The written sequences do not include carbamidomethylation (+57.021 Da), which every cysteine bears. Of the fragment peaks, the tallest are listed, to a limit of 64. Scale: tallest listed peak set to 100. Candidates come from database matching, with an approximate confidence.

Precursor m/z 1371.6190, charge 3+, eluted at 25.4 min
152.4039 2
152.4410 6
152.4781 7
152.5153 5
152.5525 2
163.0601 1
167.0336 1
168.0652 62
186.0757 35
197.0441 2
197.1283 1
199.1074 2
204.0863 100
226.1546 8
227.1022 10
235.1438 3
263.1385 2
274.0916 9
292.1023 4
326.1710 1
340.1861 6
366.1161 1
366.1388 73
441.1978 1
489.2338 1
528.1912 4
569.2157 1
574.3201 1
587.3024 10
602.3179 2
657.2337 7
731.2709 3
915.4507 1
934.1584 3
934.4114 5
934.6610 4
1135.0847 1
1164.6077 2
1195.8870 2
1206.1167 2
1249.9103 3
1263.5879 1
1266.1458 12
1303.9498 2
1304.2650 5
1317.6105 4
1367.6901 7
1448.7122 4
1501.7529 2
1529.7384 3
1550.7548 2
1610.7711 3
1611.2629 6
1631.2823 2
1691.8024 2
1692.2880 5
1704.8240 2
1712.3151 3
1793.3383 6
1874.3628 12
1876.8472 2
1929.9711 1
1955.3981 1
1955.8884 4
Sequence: VYPELPKPSISSNNSKPVEDK carrying about 1785 Da of N-glycan of unsettled composition
Reliability: 0.90
Precursor neutral mass: 4111.835 Da
Assigned peaks:
152.4039 2 n/a
152.4410 6 n/a
152.4781 7 n/a
152.5153 5 n/a
152.5525 2 n/a
163.0601 1 n/a
167.0336 1 n/a
168.0652 62 oxonium HexNAc-2H2O
186.0757 35 oxonium HexNAc-H2O
197.0441 2 n/a
197.1283 1 internal-PV
199.1074 2 internal-PE-CO
204.0863 100 oxonium HexNAc
226.1546 8 internal-PK
227.1022 10 internal-PE
235.1438 3 a2
263.1385 2 b2
274.0916 9 n/a
292.1023 4 n/a
326.1710 1 internal-PVE
340.1861 6 internal-PEL
366.1161 1 n/a
366.1388 73 oxonium HexHexNAc
441.1978 1 internal-PVED
489.2338 1 b4
528.1912 4 oxonium Hex2HexNAc
569.2157 1 n/a
574.3201 1 a5
587.3024 10 y5
602.3179 2 b5
657.2337 7 n/a
731.2709 3 n/a
915.4507 1 n/a
934.1584 3 n/a
934.4114 5 n/a
934.6610 4 n/a
1135.0847 1 n/a
1164.6077 2 Y0(2+)
1195.8870 2 n/a
1206.1167 2 n/a
1249.9103 3 n/a
1263.5879 1 n/a
1266.1458 12 Y1(2+)
1303.9498 2 n/a
1304.2650 5 n/a
1317.6105 4 n/a
1367.6901 7 Y2(2+)
1448.7122 4 Y3(2+)
1501.7529 2 y14
1529.7384 3 Y4(2+)
1550.7548 2 n/a
1610.7711 3 Y5(2+)
1611.2629 6 Y5(2+) 13C
1631.2823 2 n/a
1691.8024 2 n/a
1692.2880 5 n/a
1704.8240 2 n/a
1712.3151 3 n/a
1793.3383 6 n/a
1874.3628 12 n/a
1876.8472 2 n/a
1929.9711 1 n/a
1955.3981 1 n/a
1955.8884 4 n/a

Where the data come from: enzyme=trypsin. Acquired with HCD fragmentation.